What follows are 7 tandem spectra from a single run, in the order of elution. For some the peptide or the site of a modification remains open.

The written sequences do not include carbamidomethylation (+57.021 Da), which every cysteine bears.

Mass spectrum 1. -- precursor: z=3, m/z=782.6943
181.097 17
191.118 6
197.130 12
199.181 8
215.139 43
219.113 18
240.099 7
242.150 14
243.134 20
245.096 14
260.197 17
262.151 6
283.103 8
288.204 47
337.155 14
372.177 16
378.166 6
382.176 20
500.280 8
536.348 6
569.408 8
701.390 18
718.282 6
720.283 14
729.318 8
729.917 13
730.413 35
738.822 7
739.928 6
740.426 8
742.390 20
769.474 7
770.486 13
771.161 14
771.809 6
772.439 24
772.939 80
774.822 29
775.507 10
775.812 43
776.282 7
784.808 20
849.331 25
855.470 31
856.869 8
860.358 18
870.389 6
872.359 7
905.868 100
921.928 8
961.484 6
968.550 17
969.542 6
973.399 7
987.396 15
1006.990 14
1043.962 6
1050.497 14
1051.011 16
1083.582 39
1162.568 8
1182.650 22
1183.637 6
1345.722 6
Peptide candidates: unassigned
Measured neutral mass: 2345.061 Da

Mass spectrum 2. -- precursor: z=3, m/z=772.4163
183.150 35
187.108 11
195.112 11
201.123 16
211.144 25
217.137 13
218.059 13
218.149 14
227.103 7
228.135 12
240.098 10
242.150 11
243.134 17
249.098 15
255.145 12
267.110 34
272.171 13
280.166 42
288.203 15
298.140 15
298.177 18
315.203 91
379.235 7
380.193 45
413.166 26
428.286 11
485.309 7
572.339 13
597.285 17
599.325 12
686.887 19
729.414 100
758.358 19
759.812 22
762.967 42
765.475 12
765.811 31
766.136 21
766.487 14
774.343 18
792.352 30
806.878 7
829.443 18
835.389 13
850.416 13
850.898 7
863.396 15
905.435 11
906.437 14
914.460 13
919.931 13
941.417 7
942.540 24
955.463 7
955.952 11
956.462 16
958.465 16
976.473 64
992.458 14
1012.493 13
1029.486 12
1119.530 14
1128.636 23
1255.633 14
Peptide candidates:
1) EHIPEADLAPLSVLEQSGLPAK via the M+1 peak (confident, 99%)
Measured neutral mass: 2314.227 Da (M+1 peak) | Stretches of unproven order: E1-H2, P4-D7, P10-L11, S12-L14, E15-Q16, A21-K22
Matched peaks:
183.150 35 = n/a
187.108 11 = n/a
195.112 11 = n/a
201.123 16 = y2-NH3
211.144 25 = n/a
217.137 13 = n/a
218.059 13 = n/a
218.149 14 = y2
227.103 7 = n/a
228.135 12 = n/a
240.098 10 = n/a
242.150 11 = n/a
243.134 17 = n/a
249.098 15 = b2-H2O
255.145 12 = n/a
267.110 34 = b2
272.171 13 = n/a
280.166 42 = n/a
288.203 15 = n/a
298.140 15 = int PEA
298.177 18 = y3-NH3
315.203 91 = y3
379.235 7 = n/a
380.193 45 = b3
413.166 26 = int PEAD
428.286 11 = y4
485.309 7 = y5
572.339 13 = y6
597.285 17 = int PEADLA
599.325 12 = n/a
686.887 19 = n/a
729.414 100 = n/a
758.358 19 = n/a
759.812 22 = n/a
762.967 42 = n/a
765.475 12 = n/a
765.811 31 = n/a
766.136 21 = n/a
766.487 14 = n/a
774.343 18 = b7-H2O
792.352 30 = b7
806.878 7 = n/a
829.443 18 = y8
835.389 13 = n/a
850.416 13 = n/a
850.898 7 = n/a
863.396 15 = n/a
905.435 11 = b8
906.437 14 = b8 iso1
914.460 13 = n/a
919.931 13 = n/a
941.417 7 = n/a
942.540 24 = n/a
955.463 7 = n/a
955.952 11 = n/a
956.462 16 = n/a
958.465 16 = b9-H2O
976.473 64 = b9
992.458 14 = n/a
1012.493 13 = n/a
1029.486 12 = n/a
1119.530 14 = n/a
1128.636 23 = y11
1255.633 14 = b12-H2O

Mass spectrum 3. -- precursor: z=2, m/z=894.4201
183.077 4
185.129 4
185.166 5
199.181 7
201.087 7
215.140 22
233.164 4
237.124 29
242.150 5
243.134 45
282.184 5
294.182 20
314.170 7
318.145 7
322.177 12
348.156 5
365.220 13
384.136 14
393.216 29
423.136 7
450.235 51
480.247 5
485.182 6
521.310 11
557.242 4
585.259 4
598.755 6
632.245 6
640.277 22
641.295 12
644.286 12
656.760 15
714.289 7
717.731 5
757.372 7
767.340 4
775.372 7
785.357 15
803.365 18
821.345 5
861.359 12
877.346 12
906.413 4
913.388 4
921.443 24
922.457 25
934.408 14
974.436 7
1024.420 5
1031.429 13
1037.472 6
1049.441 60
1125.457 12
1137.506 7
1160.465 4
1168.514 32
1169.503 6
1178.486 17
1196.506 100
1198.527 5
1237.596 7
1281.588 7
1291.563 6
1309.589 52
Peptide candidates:
1) ATYTQTHMDFIIEAF (probable, 90%)
Measured neutral mass: 1786.826 Da | Stretches of unproven order: A1-H7, I12-E13, A14-F15
Matched peaks:
183.077 4 = n/a
185.129 4 = n/a
185.166 5 = n/a
199.181 7 = n/a
201.087 7 = n/a
215.140 22 = n/a
233.164 4 = n/a
237.124 29 = y2
242.150 5 = n/a
243.134 45 = n/a
282.184 5 = n/a
294.182 20 = n/a
314.170 7 = int IEA
318.145 7 = b3-H2O
322.177 12 = n/a
348.156 5 = y3-H2O
365.220 13 = n/a
384.136 14 = int HMD
393.216 29 = n/a
423.136 7 = n/a
450.235 51 = n/a
480.247 5 = n/a
485.182 6 = int THMD
521.310 11 = n/a
557.242 4 = n/a
585.259 4 = n/a
598.755 6 = b10^2
632.245 6 = n/a
640.277 22 = n/a
641.295 12 = n/a
644.286 12 = n/a
656.760 15 = n/a
714.289 7 = n/a
717.731 5 = n/a
757.372 7 = n/a
767.340 4 = n/a
775.372 7 = a7
785.357 15 = b7-H2O
803.365 18 = b7
821.345 5 = n/a
861.359 12 = n/a
877.346 12 = n/a
906.413 4 = a8
913.388 4 = n/a
921.443 24 = n/a
922.457 25 = n/a
934.408 14 = b8
974.436 7 = n/a
1024.420 5 = n/a
1031.429 13 = b9-H2O
1037.472 6 = n/a
1049.441 60 = b9
1125.457 12 = n/a
1137.506 7 = n/a
1160.465 4 = n/a
1168.514 32 = a10
1169.503 6 = n/a
1178.486 17 = b10-H2O
1196.506 100 = b10
1198.527 5 = n/a
1237.596 7 = n/a
1281.588 7 = a11
1291.563 6 = n/a
1309.589 52 = b11

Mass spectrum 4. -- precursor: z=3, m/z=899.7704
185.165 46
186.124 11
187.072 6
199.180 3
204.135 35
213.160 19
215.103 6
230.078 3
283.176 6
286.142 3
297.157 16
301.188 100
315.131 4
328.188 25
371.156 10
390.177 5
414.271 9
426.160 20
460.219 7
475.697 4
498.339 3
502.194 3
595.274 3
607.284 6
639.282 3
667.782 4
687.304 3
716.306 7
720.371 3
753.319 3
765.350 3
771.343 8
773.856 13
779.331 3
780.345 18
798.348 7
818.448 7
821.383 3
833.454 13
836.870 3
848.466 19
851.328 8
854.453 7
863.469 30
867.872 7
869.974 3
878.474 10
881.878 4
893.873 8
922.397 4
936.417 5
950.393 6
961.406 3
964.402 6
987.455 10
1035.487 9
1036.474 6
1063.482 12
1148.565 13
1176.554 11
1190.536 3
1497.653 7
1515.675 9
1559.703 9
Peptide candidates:
1) IVDAQGNDVLIPGTDMPAQYFLPGK plus a calcium ion in place of two protons (+37.947 Da), site not determined (possible, 40%)
Measured neutral mass: 2696.289 Da
Matched peaks:
185.165 46 = a2
186.124 11 = y2-H2O
187.072 6 = int DA
199.180 3 = n/a
204.135 35 = y2
213.160 19 = b2
215.103 6 = int VD
230.078 3 = n/a
283.176 6 = y3-H2O
286.142 3 = int VDA
297.157 16 = int PAQ
301.188 100 = y3
315.131 4 = int DAQ
328.188 25 = b3
371.156 10 = int PGTD
390.177 5 = n/a
414.271 9 = y4
426.160 20 = n/a
460.219 7 = int PAQY
475.697 4 = n/a
498.339 3 = n/a
502.194 3 = n/a
595.274 3 = n/a
607.284 6 = n/a
639.282 3 = n/a
667.782 4 = n/a
687.304 3 = n/a
716.306 7 = n/a
720.371 3 = int PAQYFL
753.319 3 = n/a
765.350 3 = n/a
771.343 8 = n/a
773.856 13 = n/a
779.331 3 = n/a
780.345 18 = n/a
798.348 7 = n/a
818.448 7 = n/a
821.383 3 = n/a
833.454 13 = n/a
836.870 3 = n/a
848.466 19 = n/a
851.328 8 = b8
854.453 7 = n/a
863.469 30 = n/a
867.872 7 = n/a
869.974 3 = n/a
878.474 10 = n/a
881.878 4 = n/a
893.873 8 = n/a
922.397 4 = a9
936.417 5 = n/a
950.393 6 = b9
961.406 3 = n/a
964.402 6 = n/a
987.455 10 = n/a
1035.487 9 = a10
1036.474 6 = n/a
1063.482 12 = b10
1148.565 13 = a11
1176.554 11 = b11
1190.536 3 = n/a
1497.653 7 = n/a
1515.675 9 = n/a
1559.703 9 = n/a

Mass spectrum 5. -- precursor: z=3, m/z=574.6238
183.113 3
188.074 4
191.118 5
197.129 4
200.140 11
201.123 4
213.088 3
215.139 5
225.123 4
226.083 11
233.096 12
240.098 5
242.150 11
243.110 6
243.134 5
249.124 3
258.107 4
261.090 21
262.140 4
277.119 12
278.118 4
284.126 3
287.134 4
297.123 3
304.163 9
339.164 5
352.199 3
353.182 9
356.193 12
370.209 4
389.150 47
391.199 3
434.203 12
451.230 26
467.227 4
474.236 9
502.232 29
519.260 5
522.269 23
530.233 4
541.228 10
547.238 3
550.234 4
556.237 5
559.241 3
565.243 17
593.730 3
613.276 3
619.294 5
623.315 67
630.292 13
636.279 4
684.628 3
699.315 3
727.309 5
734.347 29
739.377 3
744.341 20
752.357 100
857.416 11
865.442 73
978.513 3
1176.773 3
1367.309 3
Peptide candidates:
1) MQ(deam)QLQNIIETAFER (probable, 95%)
Measured neutral mass: 1720.850 Da | Stretches of unproven order: M1-Q2, E13-R14
Matched peaks:
183.113 3 = n/a
188.074 4 = n/a
191.118 5 = n/a
197.129 4 = n/a
200.140 11 = n/a
201.123 4 = n/a
213.088 3 = n/a
215.139 5 = int IE-CO
225.123 4 = int IE-H2O
226.083 11 = n/a
233.096 12 = a2
240.098 5 = n/a
242.150 11 = int QL
243.110 6 = int QN
243.134 5 = int IE
249.124 3 = int FE-CO
258.107 4 = int Q(deam)Q
261.090 21 = b2
262.140 4 = n/a
277.119 12 = int FE
278.118 4 = n/a
284.126 3 = n/a
287.134 4 = y2-NH3
297.123 3 = n/a
304.163 9 = y2
339.164 5 = n/a
352.199 3 = n/a
353.182 9 = n/a
356.193 12 = int LQN
370.209 4 = int QLQ
389.150 47 = b3
391.199 3 = n/a
434.203 12 = y3-NH3
451.230 26 = y3
467.227 4 = n/a
474.236 9 = a4
502.232 29 = b4
519.260 5 = n/a
522.269 23 = y4
530.233 4 = n/a
541.228 10 = n/a
547.238 3 = n/a
550.234 4 = n/a
556.237 5 = n/a
559.241 3 = n/a
565.243 17 = n/a
593.730 3 = n/a
613.276 3 = n/a
619.294 5 = n/a
623.315 67 = y5
630.292 13 = b5
636.279 4 = n/a
684.628 3 = n/a
699.315 3 = n/a
727.309 5 = b6-NH3
734.347 29 = y6-H2O
739.377 3 = n/a
744.341 20 = b6
752.357 100 = y6
857.416 11 = b7
865.442 73 = y7
978.513 3 = n/a
1176.773 3 = n/a
1367.309 3 = n/a

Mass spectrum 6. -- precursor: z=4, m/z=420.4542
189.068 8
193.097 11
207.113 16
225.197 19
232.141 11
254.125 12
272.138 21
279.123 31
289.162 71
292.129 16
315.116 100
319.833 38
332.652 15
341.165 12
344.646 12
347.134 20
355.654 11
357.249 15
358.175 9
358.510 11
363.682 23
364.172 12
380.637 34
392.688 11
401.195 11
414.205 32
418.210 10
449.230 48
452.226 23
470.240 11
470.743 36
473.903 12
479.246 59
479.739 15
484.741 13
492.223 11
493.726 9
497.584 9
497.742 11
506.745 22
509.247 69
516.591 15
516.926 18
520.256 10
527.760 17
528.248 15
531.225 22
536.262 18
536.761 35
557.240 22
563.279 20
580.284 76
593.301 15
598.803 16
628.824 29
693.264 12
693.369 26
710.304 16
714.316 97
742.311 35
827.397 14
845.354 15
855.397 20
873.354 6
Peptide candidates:
1) MGAYAIDLLLAGYGGR plus a calcium ion in place of two protons (+37.947 Da), site not determined (probable, 90%)
Measured neutral mass: 1677.788 Da
Matched peaks:
189.068 8 = b2
193.097 11 = n/a
207.113 16 = n/a
225.197 19 = n/a
232.141 11 = y2
254.125 12 = n/a
272.138 21 = y3-NH3
279.123 31 = n/a
289.162 71 = y3
292.129 16 = int GAY
315.116 100 = n/a
319.833 38 = n/a
332.652 15 = n/a
341.165 12 = n/a
344.646 12 = n/a
347.134 20 = n/a
355.654 11 = n/a
357.249 15 = n/a
358.175 9 = n/a
358.510 11 = n/a
363.682 23 = n/a
364.172 12 = n/a
380.637 34 = n/a
392.688 11 = n/a
401.195 11 = n/a
414.205 32 = n/a
418.210 10 = n/a
449.230 48 = n/a
452.226 23 = y4
470.240 11 = n/a
470.743 36 = n/a
473.903 12 = n/a
479.246 59 = n/a
479.739 15 = n/a
484.741 13 = n/a
492.223 11 = y5-NH3
493.726 9 = n/a
497.584 9 = n/a
497.742 11 = n/a
506.745 22 = n/a
509.247 69 = y5
516.591 15 = n/a
516.926 18 = n/a
520.256 10 = n/a
527.760 17 = y10-H2O^2
528.248 15 = y10-NH3^2
531.225 22 = n/a
536.262 18 = n/a
536.761 35 = y10^2
557.240 22 = n/a
563.279 20 = n/a
580.284 76 = y6
593.301 15 = y11^2
598.803 16 = n/a
628.824 29 = y12^2
693.264 12 = n/a
693.369 26 = y7
710.304 16 = n/a
714.316 97 = n/a
742.311 35 = n/a
827.397 14 = n/a
845.354 15 = a8
855.397 20 = n/a
873.354 6 = b8

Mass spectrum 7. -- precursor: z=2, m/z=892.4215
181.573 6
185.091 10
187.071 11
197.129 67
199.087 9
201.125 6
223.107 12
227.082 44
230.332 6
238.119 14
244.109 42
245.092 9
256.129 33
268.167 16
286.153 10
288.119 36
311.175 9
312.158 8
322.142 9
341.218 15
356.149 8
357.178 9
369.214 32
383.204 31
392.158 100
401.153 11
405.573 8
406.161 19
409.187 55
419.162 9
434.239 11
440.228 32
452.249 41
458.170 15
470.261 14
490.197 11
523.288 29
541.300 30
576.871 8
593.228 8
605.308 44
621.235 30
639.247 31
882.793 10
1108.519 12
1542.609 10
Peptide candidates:
1) TGEMGYPSALTAPVWGF (probable, 90%)
Measured neutral mass: 1782.828 Da | Stretches of unproven order: T1-E3, G5-Y6, P7-A12, P13-V14, G16-F17
Matched peaks:
181.573 6 = n/a
185.091 10 = n/a
187.071 11 = n/a
197.129 67 = n/a
199.087 9 = n/a
201.125 6 = n/a
223.107 12 = y2
227.082 44 = n/a
230.332 6 = n/a
238.119 14 = int PSA-H2O
244.109 42 = n/a
245.092 9 = n/a
256.129 33 = int PSA
268.167 16 = int APV
286.153 10 = n/a
288.119 36 = b3
311.175 9 = n/a
312.158 8 = n/a
322.142 9 = n/a
341.218 15 = n/a
356.149 8 = n/a
357.178 9 = n/a
369.214 32 = int PSAL
383.204 31 = n/a
392.158 100 = n/a
401.153 11 = b4-H2O
405.573 8 = n/a
406.161 19 = n/a
409.187 55 = y3
419.162 9 = b4
434.239 11 = n/a
440.228 32 = int PVWG
452.249 41 = n/a
458.170 15 = b5-H2O
470.261 14 = int PSALT
490.197 11 = n/a
523.288 29 = n/a
541.300 30 = int PSALTA
576.871 8 = n/a
593.228 8 = n/a
605.308 44 = y5
621.235 30 = b6-H2O
639.247 31 = b6
882.793 10 = n/a
1108.519 12 = n/a
1542.609 10 = n/a

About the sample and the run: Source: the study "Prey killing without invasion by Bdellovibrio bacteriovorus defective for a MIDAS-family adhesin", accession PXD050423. Proteomics of empty E. coli prey bdelloplasts left after predation by a Bdellovibrio bacteriovorus mutant lacking the MIDAS adhesin gene bd0875. The aim was to show that predator proteins secreted during failed invasion remain in the dead prey. A single enriched sample was analysed. Sample conditions: organism: Escherichia coli prey with Bdellovibrio bacteriovorus predator; strain: B. bacteriovorus HD100 Δbd0875 on E. coli S17-1; material: empty bdelloplasts enriched by Percoll gradient; genotype: predator deletion of bd0875 (MIDAS adhesin). Proteins were cut into peptides with trypsin. Which instrument and fragmentation? Q Exactive and HCD.